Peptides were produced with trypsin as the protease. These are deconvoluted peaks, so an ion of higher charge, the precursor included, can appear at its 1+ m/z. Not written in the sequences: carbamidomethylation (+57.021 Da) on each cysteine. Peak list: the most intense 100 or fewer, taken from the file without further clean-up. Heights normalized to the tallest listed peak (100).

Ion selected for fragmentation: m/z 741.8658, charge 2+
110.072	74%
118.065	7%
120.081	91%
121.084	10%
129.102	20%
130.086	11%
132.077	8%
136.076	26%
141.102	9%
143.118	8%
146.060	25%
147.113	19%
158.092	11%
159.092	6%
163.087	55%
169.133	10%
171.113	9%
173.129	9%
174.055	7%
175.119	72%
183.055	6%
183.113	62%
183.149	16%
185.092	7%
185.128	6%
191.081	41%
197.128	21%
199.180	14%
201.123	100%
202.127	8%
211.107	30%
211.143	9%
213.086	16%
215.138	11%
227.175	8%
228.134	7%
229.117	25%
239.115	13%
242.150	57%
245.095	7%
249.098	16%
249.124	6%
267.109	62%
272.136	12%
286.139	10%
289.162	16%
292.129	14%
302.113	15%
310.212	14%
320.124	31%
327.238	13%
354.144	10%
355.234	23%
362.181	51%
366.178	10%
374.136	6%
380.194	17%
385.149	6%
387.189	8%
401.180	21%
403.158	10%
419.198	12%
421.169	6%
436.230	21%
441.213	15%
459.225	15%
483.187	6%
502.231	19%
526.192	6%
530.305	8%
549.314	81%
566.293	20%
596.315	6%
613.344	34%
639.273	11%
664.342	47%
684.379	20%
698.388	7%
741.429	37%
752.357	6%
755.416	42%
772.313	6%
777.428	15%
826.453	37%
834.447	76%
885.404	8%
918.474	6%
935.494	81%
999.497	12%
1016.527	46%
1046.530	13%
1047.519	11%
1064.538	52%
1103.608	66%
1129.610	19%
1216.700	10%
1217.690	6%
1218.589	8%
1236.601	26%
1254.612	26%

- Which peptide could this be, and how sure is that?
  EVW(+3.99)ETGIDLFNR (confidence 90%)

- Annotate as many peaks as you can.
  120.081 imm. F, 121.084 imm. F iso1, 158.092 y1-NH3, 159.092 imm. W, 175.119 y1, 201.123 a2, 202.127 a2 iso1, 211.107 b2-H2O, 229.117 b2, 272.136 y2-NH3, 286.139 internal GID, 289.162 y2, 387.189 internal TGID, 401.180 b3-H2O, 403.158 internal W(+3.99)ET-H2O, 421.169 internal W(+3.99)ET, 436.230 y3, 549.314 y4, 664.342 y5, 777.428 y6, 834.447 y7, 918.474 y8-NH3, 935.494 y8, 1046.530 y9-H2O, 1064.538 y9, 1236.601 y10-H2O, 1254.612 y10

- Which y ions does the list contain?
  y1, y2, y3, y4, y5, y6, y7, y8, y9 and y10.